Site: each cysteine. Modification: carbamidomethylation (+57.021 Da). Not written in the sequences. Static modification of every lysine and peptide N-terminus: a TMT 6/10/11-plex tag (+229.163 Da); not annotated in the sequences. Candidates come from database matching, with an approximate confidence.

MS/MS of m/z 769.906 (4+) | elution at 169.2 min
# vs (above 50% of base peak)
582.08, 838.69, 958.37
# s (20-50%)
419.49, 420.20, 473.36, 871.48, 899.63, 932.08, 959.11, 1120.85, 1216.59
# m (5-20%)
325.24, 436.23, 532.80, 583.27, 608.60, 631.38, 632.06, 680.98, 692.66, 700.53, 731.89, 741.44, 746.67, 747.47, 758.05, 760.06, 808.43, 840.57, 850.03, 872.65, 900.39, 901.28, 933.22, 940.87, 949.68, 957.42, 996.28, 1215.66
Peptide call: LTQADISEQPAMTTVVPQVPTS(ph)PK (confidence 85%); else LTQADISEQPAMTTVVPQVPT(ph)SPK (confidence 10%)
Modified residues: phosphorylation on S22; Molecular formula: C126[13C]8H225N30[15N]2O45PS; Calculated monoisotopic mass: 3075.5969 Da; Species: Mus musculus; Measured neutral mass: 3075.595 Da
Fragment ions (first sequence): 473.36 [y_2] | 741.44 [y_4] | 582.08 [y_8^2] | 631.38 [y_9^2] | 680.98 [y_10^2] | 871.48 [b_6] | 1215.66 [b_9] | 758.05 [b_12^2] | 808.43 [b_13^2] | 850.03 [b_14-H2O^2] | 899.63 [b_15-H2O^2] | 838.69 [y_5 or y_13-H2O^2] | 958.37 [b_16^2 or b_7] | 872.65 [b_6+i]

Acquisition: The sample was sourced from Mus musculus. The sample: material: striatum; treatment: L-DOPA; extract: phosphopeptide enrichment (Fe-NTA). enzyme=trypsin. Instrument: Orbitrap Fusion (fragmentation by CID). The fragment scans are low resolution (about ±0.5 m/z).